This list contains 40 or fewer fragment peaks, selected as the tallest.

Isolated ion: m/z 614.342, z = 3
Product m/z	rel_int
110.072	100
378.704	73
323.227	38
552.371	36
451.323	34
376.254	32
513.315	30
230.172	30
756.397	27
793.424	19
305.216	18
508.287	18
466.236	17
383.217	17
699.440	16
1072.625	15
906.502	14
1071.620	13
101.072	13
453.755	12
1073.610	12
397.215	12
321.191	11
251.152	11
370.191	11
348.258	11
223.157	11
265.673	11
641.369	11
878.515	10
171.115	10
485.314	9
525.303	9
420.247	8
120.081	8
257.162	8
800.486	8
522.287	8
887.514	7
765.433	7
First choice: (tmtpro)-AHQDPTSTFTK(tmtpro) 99%
PTMs: a TMTpro tag on the N-terminus and a TMTpro tag on K11 | Molecular formula: C69[13C]14H131N17[15N]4O25 | Calculated mass: 1839.9976 Da | Matched intensity: 60% | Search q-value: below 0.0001 | Taxon: Mus musculus | Measured neutral mass: 1840.004 Da | Residues the ladder does not order: P5-T6
Fragment ions: 451.323 is y1+, 552.371 is y2+, 699.440 is y3+, 800.486 is y4+, 887.514 is y5+, 376.254 is b1+, 513.315 is b2+, 257.162 is b2++, 641.369 is b3+, 321.191 is b3++, 756.397 is b4+, 378.704 is b4++, 370.191 is b4-NH3++, 348.258 is a1+, 485.314 is a2+, 101.072 is imm. Q, 110.072 is imm. H, 120.081 is imm. F, 305.216 is cleaved tag

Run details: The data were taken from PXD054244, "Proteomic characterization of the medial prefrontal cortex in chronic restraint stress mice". The biological source of the sample is Mus musculus. Conditions of this sample: material: medial prefrontal cortex. Protease used: trypsin. Which instrument? Orbitrap Fusion Lumos.